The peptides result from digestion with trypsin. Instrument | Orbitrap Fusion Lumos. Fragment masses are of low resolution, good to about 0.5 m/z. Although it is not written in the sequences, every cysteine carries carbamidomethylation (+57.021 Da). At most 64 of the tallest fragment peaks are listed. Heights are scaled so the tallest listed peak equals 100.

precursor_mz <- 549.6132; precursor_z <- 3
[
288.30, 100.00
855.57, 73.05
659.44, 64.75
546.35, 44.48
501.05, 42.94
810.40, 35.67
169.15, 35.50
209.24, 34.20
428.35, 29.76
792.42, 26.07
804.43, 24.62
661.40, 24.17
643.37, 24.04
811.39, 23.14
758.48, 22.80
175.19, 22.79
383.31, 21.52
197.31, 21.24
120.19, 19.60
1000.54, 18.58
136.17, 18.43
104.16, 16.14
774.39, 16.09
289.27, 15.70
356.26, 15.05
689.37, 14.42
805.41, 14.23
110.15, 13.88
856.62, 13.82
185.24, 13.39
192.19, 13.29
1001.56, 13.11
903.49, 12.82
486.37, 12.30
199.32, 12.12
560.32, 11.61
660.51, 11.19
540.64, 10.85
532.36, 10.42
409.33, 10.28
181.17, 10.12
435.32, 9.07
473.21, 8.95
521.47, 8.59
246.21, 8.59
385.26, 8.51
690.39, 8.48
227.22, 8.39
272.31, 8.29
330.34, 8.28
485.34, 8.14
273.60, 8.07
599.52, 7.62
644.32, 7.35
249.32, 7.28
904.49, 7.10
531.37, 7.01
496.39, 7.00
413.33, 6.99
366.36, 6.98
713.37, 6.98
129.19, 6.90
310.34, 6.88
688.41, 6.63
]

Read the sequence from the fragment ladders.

The 3+ precursor ion, m/z 549.6132, has neutral mass 1645.818 Da.

In the y series, reading runs from the C-terminus and begins at water plus a proton (19.018):
y1 175.19: +156.17 = R
y2 246.21: +71.02 = A
y3 383.31: +137.10 = H
y4 546.35: +163.04 = Y
y5 659.44: +113.09 = L/I
y6 758.48: +99.04 = V
y7 855.57: +97.09 = P
MH+ - last y ion: 791.26 = a stretch of undetermined residues

b series from the N-terminal end, starting value H+ (1.007):
b2 209.24: +208.23 = a gap, perhaps A + H
b3 356.26: +147.02 = F
b4 413.33: +57.07 = G
b5 560.32: +146.99 = F
b6 661.40: +101.08 = T
b7 792.42: +131.02 = M

Reading, N- to C-terminus: [208.23 Da]FGFTMPVLYHAR (unresolved stretches are given as masses). Each L may be isoleucine.

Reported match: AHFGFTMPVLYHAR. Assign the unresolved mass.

AH accounts for the 208.23 gap (calc. 208.096).
Peptide mass: 1645.819 Da (calculated).

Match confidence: 99%
Interpreted peaks: {"855.57": "y7", "659.44": "y5", "546.35": "y4", "209.24": "b2", "428.35": "y7++", "792.42": "b7", "661.40": "b6", "643.37": "b6-H2O", "758.48": "y6", "175.19": "y1", "383.31": "y3", "120.19": "imm. F", "136.17": "imm. Y", "104.16": "imm. M", "774.39": "b7-H2O", "356.26": "b3", "110.15": "imm. H", "856.62": "y7 isotope", "192.19": "y3++ or b2-NH3", "560.32": "b5", "660.51": "y5 isotope", "532.36": "a5", "181.17": "a2", "246.21": "y2", "385.26": "a4", "644.32": "b6-H2O isotope", "413.33": "b4", "366.36": "y3-NH3"}